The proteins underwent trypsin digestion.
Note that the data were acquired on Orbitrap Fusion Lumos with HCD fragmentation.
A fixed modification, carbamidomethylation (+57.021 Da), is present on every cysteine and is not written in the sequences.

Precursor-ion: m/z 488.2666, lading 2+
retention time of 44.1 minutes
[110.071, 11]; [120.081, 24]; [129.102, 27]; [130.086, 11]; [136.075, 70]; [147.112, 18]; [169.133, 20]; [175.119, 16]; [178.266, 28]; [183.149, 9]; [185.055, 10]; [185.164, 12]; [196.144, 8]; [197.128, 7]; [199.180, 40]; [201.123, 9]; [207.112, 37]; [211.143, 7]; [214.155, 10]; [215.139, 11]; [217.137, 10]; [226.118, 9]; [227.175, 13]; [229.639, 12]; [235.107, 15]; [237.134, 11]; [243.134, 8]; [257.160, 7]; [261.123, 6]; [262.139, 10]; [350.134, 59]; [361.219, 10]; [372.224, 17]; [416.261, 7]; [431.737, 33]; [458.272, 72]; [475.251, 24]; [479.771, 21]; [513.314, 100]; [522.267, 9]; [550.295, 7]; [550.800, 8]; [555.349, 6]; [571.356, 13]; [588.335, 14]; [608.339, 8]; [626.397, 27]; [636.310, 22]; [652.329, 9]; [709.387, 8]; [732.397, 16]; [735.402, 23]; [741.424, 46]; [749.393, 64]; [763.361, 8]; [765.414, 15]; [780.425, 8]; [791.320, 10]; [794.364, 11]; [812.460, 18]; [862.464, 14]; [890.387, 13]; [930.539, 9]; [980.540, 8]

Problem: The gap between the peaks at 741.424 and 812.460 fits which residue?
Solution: The match is alanine (A): gap 71.036, residue mass 71.037.

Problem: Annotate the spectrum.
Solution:
175.12: y1 +R
416.26: y4 +GIA
513.31: y5 +P
257.16: y5(2+)
626.40: y6 +L
741.42: y7 +D
812.46: y8 +A
235.11: b2 +YA
350.13: b3 +D
207.11: a2
136.08: Y immonium

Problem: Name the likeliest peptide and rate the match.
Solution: YADLPGIAR (secure)

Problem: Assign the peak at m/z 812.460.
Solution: m/z 812.460 corresponds to y8, i.e. the last 8 residues (ADLPGIAR), charge 1+.